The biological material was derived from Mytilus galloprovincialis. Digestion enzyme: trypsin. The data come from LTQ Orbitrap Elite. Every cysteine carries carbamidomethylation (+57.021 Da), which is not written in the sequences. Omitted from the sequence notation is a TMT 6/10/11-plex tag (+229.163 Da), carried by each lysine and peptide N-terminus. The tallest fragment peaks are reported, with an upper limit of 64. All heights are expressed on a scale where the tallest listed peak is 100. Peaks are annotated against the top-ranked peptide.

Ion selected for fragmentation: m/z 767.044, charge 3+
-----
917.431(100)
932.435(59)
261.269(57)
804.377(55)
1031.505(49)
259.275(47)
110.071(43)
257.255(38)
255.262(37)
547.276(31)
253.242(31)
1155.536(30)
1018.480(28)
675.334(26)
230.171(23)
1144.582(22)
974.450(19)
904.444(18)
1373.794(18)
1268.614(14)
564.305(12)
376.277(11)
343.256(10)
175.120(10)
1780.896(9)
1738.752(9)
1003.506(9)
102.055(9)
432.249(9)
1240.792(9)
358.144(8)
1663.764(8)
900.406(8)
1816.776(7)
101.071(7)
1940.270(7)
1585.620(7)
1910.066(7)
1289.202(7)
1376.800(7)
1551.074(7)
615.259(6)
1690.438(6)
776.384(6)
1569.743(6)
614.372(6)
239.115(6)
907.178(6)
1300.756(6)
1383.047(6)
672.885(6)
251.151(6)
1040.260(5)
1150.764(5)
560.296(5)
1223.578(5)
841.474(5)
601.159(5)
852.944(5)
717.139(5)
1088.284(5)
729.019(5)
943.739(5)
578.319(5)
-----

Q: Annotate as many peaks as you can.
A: Imm-Q = 101.071; Imm-E = 102.055; Imm-H = 110.071; y1+ = 175.120; whole tag = 230.171; internal HT = 239.115; internal LH = 251.151; internal PME = 358.144; b2+ = 432.249; b3+ = 547.276; y4+ = 560.296; internal PMEWA = 615.259; b4+ = 675.334; a5+ = 776.384; b5+ = 804.377; y7-NH3+ = 900.406; a6+ = 904.444; y7+ = 917.431; b6+ = 932.435; a7+ = 1003.506; y8+ = 1018.480; b7+ = 1031.505; b8+ = 1144.582; y9+ = 1155.536; y10+ = 1268.614

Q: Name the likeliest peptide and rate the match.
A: {"MADQEQVLHTPMEWAQR": "99%"}